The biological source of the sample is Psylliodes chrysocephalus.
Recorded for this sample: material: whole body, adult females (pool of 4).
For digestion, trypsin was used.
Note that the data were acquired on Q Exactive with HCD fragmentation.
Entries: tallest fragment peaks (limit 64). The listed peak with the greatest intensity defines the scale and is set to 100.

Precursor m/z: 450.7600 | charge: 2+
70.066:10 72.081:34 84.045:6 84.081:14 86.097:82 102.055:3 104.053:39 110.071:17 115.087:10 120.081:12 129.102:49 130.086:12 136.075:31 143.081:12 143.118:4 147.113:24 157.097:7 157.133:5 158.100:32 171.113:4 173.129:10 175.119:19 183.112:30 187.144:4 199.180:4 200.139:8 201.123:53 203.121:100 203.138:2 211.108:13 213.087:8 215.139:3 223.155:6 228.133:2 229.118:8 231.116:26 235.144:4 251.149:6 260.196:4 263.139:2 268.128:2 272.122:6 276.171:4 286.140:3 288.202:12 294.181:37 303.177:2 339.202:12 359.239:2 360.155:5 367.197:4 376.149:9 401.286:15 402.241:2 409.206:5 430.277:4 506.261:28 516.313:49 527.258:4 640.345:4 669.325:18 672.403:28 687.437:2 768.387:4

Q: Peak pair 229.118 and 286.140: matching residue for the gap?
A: Spacing 57.022 -> glycine (G), residue mass 57.021.

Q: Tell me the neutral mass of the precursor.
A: 899.505 Da; that is (m/z − 1.00728) times 2.

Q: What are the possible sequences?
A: EVGVDIIR (0.99)

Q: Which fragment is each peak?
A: 175.119 y(1)+, 288.202 y(2)+, 401.286 y(3)+, 516.313 y(4)+, 672.403 y(6)+, 229.118 b(2)+, 286.140 b(3)+, 211.108 b(2)-H2O+, 268.128 b(3)-H2O+, 367.197 b(4)-H2O+, 102.055 a(1)+, 201.123 a(2)+, 272.122 int(GVD), 72.081 imm. V, 84.045 imm. E-H2O, 86.097 imm. L/I
Apparently also in the isolation window: MVYPDFK (2+), giving 147.113 y(1)+, 231.116 b(2)+, 294.181 y(2)+, 409.206 y(3)+, 506.261 y(4)+, 669.325 y(5)+, 768.387 y(6)+